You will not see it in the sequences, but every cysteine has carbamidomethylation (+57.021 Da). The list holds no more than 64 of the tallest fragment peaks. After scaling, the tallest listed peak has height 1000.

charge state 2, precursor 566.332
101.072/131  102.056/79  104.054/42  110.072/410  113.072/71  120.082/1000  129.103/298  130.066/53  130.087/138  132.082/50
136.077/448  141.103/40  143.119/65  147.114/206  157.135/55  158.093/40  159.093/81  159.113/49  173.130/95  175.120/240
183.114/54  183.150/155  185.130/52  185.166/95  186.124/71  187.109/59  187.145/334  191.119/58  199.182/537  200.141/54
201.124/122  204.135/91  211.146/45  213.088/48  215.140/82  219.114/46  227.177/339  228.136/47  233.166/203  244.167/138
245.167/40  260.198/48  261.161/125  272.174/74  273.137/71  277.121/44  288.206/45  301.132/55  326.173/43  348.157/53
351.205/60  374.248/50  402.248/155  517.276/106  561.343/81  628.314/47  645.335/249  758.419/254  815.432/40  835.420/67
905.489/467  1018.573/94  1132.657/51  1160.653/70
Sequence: ILFLQDLNR (99%)
Mods: none
Elemental formula: C52H86N14O14
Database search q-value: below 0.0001
Protein: Jem1p (JEM1, A0A1D8PIB5)
Position in protein: 361-369
Observed mass: 1130.649 Da
Matched peaks:
  175.12 y1
  402.25 y3
  517.28 y4
  645.34 y5
  758.42 y6
  905.49 y7
  1018.57 y8
  227.18 b2
  374.25 b3
  158.09 y1-NH3
  628.31 y5-NH3
  199.18 a2
  200.14 internal LN-CO
  228.14 internal LN
  233.17 internal LF-CO
  261.16 internal LF
  101.07 imm. Q
  120.08 imm. F

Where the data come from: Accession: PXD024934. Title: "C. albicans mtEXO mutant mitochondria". Sampled organism(s): Candida albicans. The sample: material: isolated mitochondria; extract: FASP trypsin digest. Enzyme: trypsin. Run on LTQ Orbitrap Elite, fragmented with HCD.